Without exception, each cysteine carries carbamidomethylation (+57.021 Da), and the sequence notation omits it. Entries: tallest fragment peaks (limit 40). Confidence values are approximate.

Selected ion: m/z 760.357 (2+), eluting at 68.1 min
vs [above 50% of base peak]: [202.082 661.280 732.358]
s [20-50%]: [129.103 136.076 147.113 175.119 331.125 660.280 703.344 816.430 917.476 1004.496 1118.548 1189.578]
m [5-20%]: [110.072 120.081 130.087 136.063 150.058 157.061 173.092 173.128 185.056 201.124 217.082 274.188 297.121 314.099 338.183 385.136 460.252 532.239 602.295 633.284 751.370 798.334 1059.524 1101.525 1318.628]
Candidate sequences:
#1 SNEANSTLTTYYR (high, 99%)
Calculated mass: 1518.6951 Da; Matched intensity: 47%; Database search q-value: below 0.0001; Source protein: Uncharacterized protein (CELE_T19B4.5, P91453); Organism: Caenorhabditis elegans; Observed mass: 1518.699 Da
Matched peaks: 175.12: y1 | 338.18: y2 | 602.30: y4 | 703.34: y5 | 816.43: y6 | 917.48: y7 | 1004.50: y8 | 1118.55: y9 | 1189.58: y10 | 1318.63: y11 | 202.08: b2 | 331.13: b3 | 1101.53: y9-NH3 | 185.06: b2-NH3 | 314.10: b3-NH3 | 385.14: b4-NH3 | 136.08: Y immonium

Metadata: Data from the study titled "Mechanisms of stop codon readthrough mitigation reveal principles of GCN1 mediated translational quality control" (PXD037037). Species listed for the study: Caenorhabditis elegans and Homo sapiens. Peptides were produced with trypsin as the protease. Spectra were recorded on Q Exactive HF using HCD fragmentation.